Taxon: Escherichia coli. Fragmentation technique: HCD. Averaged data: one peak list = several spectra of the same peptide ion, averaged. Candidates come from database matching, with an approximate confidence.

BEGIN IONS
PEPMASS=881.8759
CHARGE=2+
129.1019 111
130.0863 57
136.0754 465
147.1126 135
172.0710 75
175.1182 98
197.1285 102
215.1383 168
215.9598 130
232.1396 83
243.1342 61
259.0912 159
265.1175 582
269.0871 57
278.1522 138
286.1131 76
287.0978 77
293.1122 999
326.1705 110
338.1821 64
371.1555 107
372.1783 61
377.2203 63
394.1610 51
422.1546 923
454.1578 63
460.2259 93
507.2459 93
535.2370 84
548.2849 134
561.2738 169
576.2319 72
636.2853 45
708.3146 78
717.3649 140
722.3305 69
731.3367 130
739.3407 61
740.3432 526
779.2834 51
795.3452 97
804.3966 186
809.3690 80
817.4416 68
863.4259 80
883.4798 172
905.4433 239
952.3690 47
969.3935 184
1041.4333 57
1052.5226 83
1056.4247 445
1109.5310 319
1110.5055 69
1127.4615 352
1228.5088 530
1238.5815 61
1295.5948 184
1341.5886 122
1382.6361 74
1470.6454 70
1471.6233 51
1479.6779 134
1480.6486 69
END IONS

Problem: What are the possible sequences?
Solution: YEEITASC[+71.0371]SC[+57.0215]GNVMK 99%

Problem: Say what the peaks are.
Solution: 147.1126 = y1, 278.1522 = y2, 377.2203 = y3, 548.2849 = y5, 708.3146 = y6, 795.3452 = y7, 969.3935 = y8, 1056.4247 = y9, 1127.4615 = y10, 1228.5088 = y11, 1341.5886 = y12, 1470.6454 = y13, 293.1122 = b2, 422.1546 = b3, 535.2370 = b4, 636.2853 = b5, 129.1019 = y1-H2O, 130.0863 = y1-NH3, 952.3690 = y8-NH3, 265.1175 = a2, 394.1610 = a3, 507.2459 = a4, 172.0710 = internal-GN, 197.1285 = internal-IT-H2O, 215.1383 = internal-IT, 243.1342 = internal-EI, 259.0912 = internal-EE, 372.1783 = internal-EEI, 136.0754 = imm(Y)